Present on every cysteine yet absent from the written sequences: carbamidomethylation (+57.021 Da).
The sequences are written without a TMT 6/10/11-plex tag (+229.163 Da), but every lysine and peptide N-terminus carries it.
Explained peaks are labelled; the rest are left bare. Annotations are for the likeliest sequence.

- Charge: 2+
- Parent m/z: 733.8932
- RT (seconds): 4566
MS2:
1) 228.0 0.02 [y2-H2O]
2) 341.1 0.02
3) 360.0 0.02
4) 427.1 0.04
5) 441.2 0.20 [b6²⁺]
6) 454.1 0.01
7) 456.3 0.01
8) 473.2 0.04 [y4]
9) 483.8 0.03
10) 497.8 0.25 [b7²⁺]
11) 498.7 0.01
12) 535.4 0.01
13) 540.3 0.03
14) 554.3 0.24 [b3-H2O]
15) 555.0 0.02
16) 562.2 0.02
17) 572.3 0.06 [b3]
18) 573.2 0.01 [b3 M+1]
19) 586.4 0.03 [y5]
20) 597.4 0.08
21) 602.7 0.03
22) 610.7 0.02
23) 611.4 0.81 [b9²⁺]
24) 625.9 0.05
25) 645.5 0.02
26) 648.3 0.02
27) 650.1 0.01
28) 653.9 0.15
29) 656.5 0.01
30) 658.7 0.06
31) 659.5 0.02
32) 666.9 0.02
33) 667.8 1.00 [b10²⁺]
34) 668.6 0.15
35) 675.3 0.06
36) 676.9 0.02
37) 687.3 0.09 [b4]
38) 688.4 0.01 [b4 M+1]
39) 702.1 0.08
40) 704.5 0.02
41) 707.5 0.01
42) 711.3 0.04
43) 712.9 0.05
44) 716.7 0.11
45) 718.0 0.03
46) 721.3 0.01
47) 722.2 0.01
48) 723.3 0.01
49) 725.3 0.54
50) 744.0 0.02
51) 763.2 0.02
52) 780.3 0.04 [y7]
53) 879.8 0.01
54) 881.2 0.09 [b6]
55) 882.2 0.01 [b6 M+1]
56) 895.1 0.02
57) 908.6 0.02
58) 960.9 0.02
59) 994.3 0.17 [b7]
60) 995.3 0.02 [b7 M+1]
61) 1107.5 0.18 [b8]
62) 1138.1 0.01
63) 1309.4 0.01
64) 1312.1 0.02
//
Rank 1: NIDDGHIININ
Certainty: 0.99
Modified residues: only the fixed ones
Elemental formula: C60[13C]4H104N17[15N]O21
Cleavages seen: 7 of 10
From protein: Dehydrogenase/reductase SDR family member 11 (Dhrs11, Q3U0B3)
Species: Mus musculus
Precursor neutral mass: 1465.772 Da
Residues whose order the peaks leave open: N1-D3, G5-H6

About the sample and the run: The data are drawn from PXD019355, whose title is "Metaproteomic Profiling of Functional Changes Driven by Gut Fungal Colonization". The sample analysed here came from Mus musculus. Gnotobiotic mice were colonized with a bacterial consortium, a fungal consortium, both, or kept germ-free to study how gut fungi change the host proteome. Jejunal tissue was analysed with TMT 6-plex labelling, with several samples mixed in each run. The sample: material: jejunal tissue. Enzyme: trypsin. The measurements used Orbitrap Fusion Lumos as the mass spectrometer and CID for fragmentation. MS2 resolution: low (0.5 m/z tolerance).